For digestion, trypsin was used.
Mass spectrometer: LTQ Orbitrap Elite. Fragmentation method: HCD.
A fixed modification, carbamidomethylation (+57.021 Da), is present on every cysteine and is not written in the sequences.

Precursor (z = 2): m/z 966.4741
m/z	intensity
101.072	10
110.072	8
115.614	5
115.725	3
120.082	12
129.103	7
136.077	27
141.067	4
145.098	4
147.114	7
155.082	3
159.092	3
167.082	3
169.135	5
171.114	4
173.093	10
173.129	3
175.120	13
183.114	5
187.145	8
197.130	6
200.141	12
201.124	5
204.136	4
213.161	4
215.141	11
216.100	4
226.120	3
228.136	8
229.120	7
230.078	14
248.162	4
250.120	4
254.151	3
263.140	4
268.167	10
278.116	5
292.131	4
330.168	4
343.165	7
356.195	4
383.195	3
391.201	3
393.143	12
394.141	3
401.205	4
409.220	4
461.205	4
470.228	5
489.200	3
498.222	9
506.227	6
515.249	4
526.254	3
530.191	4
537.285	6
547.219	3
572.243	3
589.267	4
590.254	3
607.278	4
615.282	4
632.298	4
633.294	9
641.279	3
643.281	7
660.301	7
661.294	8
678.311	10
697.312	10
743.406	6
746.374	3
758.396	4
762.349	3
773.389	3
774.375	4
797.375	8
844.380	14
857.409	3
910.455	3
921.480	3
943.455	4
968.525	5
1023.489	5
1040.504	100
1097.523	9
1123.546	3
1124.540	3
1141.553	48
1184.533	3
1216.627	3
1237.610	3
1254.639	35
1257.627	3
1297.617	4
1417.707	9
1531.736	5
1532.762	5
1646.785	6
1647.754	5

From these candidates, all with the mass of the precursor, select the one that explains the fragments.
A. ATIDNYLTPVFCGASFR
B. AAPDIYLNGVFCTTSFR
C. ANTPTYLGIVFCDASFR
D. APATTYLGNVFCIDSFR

Best fit: A

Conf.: confident
Interpreted peaks: 120.082 is imm(F) | 136.077 is imm(Y) | 145.098 is a2 | 155.082 is b2-H2O | 169.135 is int PV-CO | 173.093 is b2 | 175.120 is y1 | 187.145 is int TI-CO | 197.130 is int PV | 201.124 is int ID-CO | 215.141 is int TI | 216.100 is int GAS | 229.120 is int ID | 230.078 is int DN | 250.120 is int NY-CO | 268.167 is b3-H2O | 278.116 is int NY | 330.168 is int TID | 343.165 is int IDN | 383.195 is b4-H2O | 391.201 is int NYL | 393.143 is int DNY | 401.205 is b4 | 409.220 is y3 | 498.222 is b5-NH3 | 506.227 is int IDNY | 515.249 is b5 | 537.285 is y5 | 660.301 is b6-H2O | 661.294 is b6-NH3 | 678.311 is b6 | 697.312 is y6 | 773.389 is b7-H2O | 774.375 is b7-NH3 | 844.380 is y7 | 943.455 is y8 | 1023.489 is y9-NH3 | 1040.504 is y9 | 1123.546 is y10-H2O | 1124.540 is y10-NH3 | 1141.553 is y10 | 1237.610 is y11-NH3 | 1254.639 is y11 | 1417.707 is y12 | 1531.736 is y13 | 1646.785 is y14